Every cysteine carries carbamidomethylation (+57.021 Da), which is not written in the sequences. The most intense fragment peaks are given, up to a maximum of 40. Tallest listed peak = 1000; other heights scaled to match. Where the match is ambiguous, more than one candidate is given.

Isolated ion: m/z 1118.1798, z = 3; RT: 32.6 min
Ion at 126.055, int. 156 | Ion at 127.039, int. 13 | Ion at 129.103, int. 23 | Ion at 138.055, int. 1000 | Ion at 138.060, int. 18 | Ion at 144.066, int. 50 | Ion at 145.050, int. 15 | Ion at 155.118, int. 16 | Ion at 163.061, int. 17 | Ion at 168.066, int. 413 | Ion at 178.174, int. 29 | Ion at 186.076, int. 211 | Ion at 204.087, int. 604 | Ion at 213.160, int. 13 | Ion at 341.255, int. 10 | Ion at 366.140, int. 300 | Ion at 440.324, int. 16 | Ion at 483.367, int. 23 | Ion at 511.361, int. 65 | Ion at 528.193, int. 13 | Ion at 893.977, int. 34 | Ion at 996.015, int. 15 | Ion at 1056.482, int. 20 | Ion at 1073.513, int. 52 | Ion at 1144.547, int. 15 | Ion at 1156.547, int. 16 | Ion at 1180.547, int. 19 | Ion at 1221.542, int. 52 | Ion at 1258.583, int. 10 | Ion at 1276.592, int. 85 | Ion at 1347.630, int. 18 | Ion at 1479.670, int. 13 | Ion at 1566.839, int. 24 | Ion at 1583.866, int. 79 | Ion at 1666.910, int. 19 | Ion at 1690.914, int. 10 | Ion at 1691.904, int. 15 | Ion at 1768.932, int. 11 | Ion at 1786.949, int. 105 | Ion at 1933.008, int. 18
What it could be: {"KVLVAPPSEEAN(HexNAc4Hex5Fuc1)TTK": "very likely, 90%"}
Modified residues: an N-glycan of composition HexNAc4Hex5Fuc1 on N12
Elemental formula: C137H230N22O73
Calculated monoisotopic mass: 3351.4962 Da
Matched intensity: 84%
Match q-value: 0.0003
Source protein: Excitatory amino acid transporter 2 (Slc1a2, P43006)
Taxon: Mus musculus
Explained peaks: 138.06 (ox HexNAc fragment) | 204.09 (ox HexNAc) | 168.07 (ox HexNAc-2H2O) | 366.14 (ox HexHexNAc) | 186.08 (ox HexNAc-H2O) | 1786.95 (Y1+) | 1583.87 (Y0+) | 511.36 (b5+) | 1073.51 (y10+) | 144.07 (ox HexNAc fragment) | 893.98 (Y1++) | 129.10 (y1-H2O+) | 483.37 (a5+) | 1056.48 (y10-NH3+) | 1933.01 (Y1+Fuc+) | 440.32 (b4+) | 1144.55 (y11+) | 528.19 (ox Hex2HexNAc) | 213.16 (VL internal) | 341.26 (b3+)

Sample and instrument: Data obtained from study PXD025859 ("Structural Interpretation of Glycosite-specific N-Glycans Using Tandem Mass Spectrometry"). Recorded for this sample: organism: Mus musculus; material: brain; treatment: sialidase. The protease here was trypsin. Fragmentation: HCD; instrument: Orbitrap Fusion Lumos.